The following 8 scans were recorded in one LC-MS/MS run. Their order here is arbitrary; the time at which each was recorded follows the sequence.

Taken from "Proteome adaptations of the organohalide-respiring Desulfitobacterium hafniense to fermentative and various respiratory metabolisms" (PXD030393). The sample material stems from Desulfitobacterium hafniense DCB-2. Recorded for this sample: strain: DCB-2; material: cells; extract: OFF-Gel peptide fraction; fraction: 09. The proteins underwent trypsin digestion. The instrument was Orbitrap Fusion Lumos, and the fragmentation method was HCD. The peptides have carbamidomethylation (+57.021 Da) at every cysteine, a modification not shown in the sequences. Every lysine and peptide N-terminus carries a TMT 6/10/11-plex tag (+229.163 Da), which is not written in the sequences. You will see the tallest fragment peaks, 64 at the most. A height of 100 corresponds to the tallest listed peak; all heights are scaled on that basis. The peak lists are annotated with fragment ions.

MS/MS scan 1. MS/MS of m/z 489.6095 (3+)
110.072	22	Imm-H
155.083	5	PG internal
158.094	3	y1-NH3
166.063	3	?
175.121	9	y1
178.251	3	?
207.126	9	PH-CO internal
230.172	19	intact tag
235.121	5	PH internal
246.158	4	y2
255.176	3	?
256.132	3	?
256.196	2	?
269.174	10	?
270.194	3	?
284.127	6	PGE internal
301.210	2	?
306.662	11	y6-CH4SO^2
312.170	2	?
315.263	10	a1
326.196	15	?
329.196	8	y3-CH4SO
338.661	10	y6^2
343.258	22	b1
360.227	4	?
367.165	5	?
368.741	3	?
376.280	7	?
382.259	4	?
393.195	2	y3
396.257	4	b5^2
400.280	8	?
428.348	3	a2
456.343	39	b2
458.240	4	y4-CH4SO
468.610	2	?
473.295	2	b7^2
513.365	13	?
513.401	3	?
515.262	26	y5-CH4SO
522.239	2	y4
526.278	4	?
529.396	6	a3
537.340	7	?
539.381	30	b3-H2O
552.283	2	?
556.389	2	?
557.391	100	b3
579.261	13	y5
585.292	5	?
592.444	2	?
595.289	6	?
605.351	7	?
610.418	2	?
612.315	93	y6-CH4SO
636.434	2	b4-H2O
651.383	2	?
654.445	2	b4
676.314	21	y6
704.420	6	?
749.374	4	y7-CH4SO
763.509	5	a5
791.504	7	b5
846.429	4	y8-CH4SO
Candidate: ILTPHPGEM[Oxidation]AR - near certain, 99%
Eluted at 61.4 min

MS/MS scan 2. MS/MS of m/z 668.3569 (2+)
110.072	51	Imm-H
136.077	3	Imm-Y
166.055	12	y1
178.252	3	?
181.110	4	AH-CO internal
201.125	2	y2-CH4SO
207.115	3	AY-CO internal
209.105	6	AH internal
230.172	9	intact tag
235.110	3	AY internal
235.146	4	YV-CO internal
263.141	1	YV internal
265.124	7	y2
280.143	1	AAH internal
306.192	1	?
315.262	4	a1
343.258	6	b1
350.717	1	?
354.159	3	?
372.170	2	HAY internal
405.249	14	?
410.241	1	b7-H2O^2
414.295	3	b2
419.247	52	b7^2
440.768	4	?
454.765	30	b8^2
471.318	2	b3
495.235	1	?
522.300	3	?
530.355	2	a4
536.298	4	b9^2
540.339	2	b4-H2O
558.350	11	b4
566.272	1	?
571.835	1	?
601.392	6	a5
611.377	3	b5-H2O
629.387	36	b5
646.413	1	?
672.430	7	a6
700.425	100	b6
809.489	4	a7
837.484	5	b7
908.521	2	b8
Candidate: IAGSAAHAYVM[Oxidation] - near certain, 99%
Eluted at 67.3 min

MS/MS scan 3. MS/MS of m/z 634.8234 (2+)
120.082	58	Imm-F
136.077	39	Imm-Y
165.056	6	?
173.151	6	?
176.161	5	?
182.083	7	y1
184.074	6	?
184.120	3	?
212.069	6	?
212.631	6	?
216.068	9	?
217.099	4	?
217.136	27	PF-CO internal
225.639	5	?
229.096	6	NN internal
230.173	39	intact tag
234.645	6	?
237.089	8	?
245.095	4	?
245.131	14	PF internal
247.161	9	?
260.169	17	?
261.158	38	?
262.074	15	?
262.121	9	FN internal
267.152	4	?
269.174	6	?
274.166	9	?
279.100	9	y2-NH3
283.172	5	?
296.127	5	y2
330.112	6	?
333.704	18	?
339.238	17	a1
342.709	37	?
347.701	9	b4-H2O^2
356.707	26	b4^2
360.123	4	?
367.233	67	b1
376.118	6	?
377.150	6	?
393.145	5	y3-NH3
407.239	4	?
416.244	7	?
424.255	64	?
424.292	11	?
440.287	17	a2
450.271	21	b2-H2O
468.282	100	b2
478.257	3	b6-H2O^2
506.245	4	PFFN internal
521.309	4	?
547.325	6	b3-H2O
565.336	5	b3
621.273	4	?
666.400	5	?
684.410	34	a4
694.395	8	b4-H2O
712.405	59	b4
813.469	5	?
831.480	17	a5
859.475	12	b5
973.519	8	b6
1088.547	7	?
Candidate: HTPFFNNY - near certain, 99%
Eluted at 81.9 min

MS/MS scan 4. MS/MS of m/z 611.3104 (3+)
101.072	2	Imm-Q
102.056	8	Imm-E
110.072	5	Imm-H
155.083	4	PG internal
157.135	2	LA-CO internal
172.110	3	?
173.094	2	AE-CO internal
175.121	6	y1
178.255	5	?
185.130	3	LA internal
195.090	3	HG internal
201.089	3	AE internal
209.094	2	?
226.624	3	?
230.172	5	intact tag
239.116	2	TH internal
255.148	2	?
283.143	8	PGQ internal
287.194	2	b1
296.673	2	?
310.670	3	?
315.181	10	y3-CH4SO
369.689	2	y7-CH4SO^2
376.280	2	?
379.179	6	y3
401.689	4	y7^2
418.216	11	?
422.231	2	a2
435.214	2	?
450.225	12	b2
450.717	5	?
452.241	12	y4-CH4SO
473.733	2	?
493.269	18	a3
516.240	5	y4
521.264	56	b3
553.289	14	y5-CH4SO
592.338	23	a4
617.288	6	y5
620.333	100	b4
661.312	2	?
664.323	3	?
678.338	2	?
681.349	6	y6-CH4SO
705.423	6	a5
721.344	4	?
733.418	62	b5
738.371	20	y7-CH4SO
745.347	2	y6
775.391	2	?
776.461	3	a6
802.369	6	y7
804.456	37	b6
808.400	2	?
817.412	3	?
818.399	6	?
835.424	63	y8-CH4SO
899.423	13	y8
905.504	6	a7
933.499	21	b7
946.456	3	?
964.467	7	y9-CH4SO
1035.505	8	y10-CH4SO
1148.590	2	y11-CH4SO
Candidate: GM[Dioxidation]AVLAEPGQTHGM[Oxidation]R - very likely, 90%
Eluted at 56.9 min

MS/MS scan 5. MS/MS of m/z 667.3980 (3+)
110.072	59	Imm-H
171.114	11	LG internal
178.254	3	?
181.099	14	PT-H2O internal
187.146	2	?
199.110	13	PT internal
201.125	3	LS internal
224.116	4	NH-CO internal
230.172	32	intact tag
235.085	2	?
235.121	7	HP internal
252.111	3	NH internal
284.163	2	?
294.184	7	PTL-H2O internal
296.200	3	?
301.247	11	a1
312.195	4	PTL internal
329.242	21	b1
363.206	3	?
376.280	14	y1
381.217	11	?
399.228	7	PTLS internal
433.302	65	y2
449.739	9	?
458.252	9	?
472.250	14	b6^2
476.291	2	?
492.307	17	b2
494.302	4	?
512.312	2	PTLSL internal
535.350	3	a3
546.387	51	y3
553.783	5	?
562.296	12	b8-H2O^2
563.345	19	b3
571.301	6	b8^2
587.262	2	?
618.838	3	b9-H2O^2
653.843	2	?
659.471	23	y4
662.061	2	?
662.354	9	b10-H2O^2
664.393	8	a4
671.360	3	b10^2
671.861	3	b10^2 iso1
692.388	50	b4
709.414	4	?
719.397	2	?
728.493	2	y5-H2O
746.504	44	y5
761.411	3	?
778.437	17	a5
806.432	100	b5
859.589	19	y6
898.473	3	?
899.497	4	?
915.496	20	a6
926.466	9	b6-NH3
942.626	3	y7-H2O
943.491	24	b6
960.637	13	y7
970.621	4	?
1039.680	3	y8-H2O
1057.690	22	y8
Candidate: VYAENHPTLSLLGK - near certain, 99%
Eluted at 90.4 min

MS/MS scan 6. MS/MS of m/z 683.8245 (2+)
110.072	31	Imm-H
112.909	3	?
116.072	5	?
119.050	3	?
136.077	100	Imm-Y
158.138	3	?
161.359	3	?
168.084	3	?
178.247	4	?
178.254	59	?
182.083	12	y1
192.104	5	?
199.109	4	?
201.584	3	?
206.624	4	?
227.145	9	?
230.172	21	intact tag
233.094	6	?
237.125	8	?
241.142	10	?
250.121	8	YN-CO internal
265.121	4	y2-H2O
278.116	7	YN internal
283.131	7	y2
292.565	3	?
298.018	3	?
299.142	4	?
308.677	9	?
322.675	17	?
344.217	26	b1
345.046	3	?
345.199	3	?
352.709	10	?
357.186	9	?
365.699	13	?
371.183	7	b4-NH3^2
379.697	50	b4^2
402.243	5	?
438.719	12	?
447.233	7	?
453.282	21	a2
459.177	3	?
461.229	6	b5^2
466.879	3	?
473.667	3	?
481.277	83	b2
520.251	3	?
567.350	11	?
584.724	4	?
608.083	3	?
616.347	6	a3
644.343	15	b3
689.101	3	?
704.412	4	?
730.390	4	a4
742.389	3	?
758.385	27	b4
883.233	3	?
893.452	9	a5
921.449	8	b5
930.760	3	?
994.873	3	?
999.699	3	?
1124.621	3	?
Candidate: NHYNYYTY - near certain, 99%
Eluted at 66.6 min

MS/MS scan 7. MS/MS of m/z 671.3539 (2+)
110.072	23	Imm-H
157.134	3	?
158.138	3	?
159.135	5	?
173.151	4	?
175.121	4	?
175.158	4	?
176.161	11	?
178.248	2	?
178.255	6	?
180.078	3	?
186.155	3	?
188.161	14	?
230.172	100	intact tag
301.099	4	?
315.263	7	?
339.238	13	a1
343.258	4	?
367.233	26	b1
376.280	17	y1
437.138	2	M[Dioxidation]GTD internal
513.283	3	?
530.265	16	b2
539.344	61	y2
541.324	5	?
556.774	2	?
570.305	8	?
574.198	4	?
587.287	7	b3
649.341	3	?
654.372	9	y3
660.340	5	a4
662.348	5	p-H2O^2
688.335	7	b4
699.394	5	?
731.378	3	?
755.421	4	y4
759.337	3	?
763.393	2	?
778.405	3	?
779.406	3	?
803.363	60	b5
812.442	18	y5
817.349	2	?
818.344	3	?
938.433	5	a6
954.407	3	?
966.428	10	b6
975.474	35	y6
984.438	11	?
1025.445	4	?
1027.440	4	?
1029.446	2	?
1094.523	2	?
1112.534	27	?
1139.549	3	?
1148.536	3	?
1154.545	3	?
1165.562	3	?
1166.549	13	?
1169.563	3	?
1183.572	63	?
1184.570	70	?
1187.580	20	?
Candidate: HM[Dioxidation]GTDYK - very likely, 90%
Eluted at 46.9 min

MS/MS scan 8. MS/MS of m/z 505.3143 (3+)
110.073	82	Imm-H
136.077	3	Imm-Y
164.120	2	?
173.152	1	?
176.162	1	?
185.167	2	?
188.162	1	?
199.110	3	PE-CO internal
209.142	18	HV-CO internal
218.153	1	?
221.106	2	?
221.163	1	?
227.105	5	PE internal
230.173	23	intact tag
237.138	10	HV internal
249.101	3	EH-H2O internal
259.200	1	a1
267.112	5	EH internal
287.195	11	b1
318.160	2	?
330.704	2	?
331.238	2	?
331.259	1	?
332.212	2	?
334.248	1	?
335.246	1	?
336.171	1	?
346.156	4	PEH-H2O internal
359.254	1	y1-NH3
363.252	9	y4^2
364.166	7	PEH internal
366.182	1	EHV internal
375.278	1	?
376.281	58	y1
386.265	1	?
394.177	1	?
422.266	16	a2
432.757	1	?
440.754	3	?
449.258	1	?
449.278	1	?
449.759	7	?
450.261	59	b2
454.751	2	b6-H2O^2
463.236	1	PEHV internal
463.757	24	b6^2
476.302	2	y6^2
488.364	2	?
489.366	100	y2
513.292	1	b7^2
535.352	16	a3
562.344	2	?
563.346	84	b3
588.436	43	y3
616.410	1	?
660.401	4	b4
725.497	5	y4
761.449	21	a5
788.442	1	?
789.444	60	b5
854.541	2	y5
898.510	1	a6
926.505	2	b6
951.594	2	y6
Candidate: GYLPEHVIK - near certain, 99%
Eluted at 77.4 min